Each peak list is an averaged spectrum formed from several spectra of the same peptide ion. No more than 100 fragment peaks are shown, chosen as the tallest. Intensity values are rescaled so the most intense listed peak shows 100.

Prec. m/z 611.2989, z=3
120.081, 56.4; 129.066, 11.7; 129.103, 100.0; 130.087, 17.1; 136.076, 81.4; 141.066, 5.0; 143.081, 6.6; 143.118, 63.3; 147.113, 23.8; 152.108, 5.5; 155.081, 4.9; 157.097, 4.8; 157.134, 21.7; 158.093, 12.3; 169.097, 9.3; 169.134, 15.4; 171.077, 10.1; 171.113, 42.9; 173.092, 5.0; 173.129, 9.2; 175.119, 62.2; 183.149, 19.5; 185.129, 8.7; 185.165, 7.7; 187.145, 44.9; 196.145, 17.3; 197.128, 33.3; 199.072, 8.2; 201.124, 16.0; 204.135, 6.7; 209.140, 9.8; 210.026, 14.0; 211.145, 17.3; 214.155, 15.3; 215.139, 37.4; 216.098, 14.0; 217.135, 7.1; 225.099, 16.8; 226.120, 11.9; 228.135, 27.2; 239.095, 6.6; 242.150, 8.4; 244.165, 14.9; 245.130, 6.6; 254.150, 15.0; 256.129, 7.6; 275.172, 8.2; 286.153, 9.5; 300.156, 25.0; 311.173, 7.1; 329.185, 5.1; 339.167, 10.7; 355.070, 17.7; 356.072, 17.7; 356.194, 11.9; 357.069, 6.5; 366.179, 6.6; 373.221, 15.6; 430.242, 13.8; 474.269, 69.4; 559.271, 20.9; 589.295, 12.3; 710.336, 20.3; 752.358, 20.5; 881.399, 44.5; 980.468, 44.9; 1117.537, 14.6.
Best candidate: GIT[Formyl]INTSHVEYDTPTR [low, 50%]; or [Formyl]-GITINTSHVEYDTPTR [very low, 20%]; or GITINTS[Formyl]HVEYDTPTR [very low, 20%]; or GITINT[Formyl]SHVEYDTPTR [very low, 5%]
Same sequence; the site is what is uncertain.
Identified fragments (first sequence):
y1 175.119
y3 373.221
y4 474.269
y5 589.295
y6 752.358
y7 881.399
y8 980.468
y9 1117.537
y9++ 559.271
y12++ 710.336
b2 171.113
b3 300.156
y1-NH3 158.093
y3-NH3 356.194
a2 143.118
internal NT 216.098
internal SH 225.099
internal IN 228.135
internal INT-H2O 311.173
internal INT 329.185
internal HVE 366.179
imm Y 136.076

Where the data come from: The sample is from Escherichia coli. Fragmented by HCD.